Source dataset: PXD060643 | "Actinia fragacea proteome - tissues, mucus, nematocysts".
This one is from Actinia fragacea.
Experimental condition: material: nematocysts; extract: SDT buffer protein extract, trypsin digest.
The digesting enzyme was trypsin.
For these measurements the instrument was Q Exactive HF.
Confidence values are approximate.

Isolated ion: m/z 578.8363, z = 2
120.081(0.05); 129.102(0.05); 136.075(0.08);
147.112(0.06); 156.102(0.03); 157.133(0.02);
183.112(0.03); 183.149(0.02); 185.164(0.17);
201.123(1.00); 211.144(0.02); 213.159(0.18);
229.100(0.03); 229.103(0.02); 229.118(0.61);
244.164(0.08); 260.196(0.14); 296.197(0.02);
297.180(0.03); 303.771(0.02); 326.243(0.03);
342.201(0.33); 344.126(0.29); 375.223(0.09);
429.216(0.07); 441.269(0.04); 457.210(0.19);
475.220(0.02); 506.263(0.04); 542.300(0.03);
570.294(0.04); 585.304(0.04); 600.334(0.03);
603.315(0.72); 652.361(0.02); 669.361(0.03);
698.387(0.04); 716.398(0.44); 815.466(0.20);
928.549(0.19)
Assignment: DILVLPMDLK
Estimated confidence: 99%
Mods: none
Chemical formula: C53H93N11O15S
Monoisotopic mass: 1155.6573 Da
Bonds covered: 8 of 9
Stretches of unproven order: D1-I2
Peak annotations:
y1+ +K: 147.112
y2+ +L: 260.196
y3+ +D: 375.223
y4+ +M: 506.263
y5+ +P: 603.315
y6+ +L: 716.398
y7+ +V: 815.466
y8+ +L: 928.549
b2+ +DI: 229.118
b3+ +L: 342.201
b4+ +V: 441.269
y1-H2O+: 129.102
y5-H2O+: 585.304
y6-H2O+: 698.387
a2+: 201.123
LP-CO internal: 183.149
LV-CO internal: 185.164
LP internal: 211.144
LV internal: 213.159
PM internal: 229.100
ILV internal: 326.243
PMD internal: 344.126
LPMD internal: 457.210